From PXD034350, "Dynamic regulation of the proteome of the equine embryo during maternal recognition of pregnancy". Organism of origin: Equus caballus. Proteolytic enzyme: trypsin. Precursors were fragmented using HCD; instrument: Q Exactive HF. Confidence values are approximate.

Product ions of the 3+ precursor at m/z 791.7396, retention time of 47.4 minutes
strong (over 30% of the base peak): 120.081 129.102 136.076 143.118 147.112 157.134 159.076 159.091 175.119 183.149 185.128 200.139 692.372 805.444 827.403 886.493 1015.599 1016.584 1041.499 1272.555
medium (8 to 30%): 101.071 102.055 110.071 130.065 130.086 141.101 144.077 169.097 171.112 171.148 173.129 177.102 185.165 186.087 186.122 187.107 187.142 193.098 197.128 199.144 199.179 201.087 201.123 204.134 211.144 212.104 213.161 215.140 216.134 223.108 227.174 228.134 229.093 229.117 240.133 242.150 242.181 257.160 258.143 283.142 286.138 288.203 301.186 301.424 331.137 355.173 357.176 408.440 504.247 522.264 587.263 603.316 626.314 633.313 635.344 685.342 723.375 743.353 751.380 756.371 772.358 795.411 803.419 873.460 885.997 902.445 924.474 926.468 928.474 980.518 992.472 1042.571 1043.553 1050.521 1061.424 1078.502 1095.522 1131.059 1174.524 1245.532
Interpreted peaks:
175.12 y1 +R
522.26 y4 +AEF
635.34 y5 +L
692.37 y6 +G
805.44 y7 +L
1015.60 y9 +PI
980.52 y17^2+
185.13 b2 +IA
1245.53 b11
926.47 b17^2+
504.25 y4-H2O
928.47 y16-NH3^2+
157.13 a2
242.15 int(GLA)
102.06 imm. E
110.07 imm. H
120.08 imm. F
136.08 imm. Y
Suggested sequence: IANDSSLN[+0.9840]HEYLPILGLAEFR [medium]; else IAN[+0.9840]DSSLNHEYLPILGLAEFR [very low]
Observed mass: 2372.197 Da